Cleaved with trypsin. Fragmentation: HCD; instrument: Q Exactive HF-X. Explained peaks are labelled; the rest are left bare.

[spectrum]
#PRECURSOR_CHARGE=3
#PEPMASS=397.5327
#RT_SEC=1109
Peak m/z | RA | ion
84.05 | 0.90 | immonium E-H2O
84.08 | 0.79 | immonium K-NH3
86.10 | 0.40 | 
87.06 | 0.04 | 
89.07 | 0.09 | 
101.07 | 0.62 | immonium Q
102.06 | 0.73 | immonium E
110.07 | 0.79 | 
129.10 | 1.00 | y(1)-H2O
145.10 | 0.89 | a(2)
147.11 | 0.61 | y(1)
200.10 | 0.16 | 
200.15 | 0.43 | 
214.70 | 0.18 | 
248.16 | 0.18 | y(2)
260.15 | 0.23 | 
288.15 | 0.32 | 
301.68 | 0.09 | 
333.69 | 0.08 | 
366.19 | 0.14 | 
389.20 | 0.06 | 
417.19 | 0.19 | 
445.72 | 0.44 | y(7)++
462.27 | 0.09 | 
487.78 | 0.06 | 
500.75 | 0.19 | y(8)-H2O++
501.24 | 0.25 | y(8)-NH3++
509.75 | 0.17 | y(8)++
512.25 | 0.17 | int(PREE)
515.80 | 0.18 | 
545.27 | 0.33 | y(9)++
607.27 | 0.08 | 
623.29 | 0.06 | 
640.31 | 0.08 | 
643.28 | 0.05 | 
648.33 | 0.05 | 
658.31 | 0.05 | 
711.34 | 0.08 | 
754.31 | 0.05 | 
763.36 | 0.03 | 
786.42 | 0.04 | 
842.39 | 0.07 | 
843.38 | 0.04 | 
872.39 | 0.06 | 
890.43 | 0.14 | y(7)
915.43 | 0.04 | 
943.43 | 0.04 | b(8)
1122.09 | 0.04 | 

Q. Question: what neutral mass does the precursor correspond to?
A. M = (m/z − 1.00728) × 3 = 1189.576 Da.

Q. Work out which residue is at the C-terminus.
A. K, that is, lysine.

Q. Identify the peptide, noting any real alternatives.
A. TAQPREEMTK
ID confidence: secure, 99%

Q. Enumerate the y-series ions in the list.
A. y1, y2, y7, y8 and y9.

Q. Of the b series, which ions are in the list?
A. b8.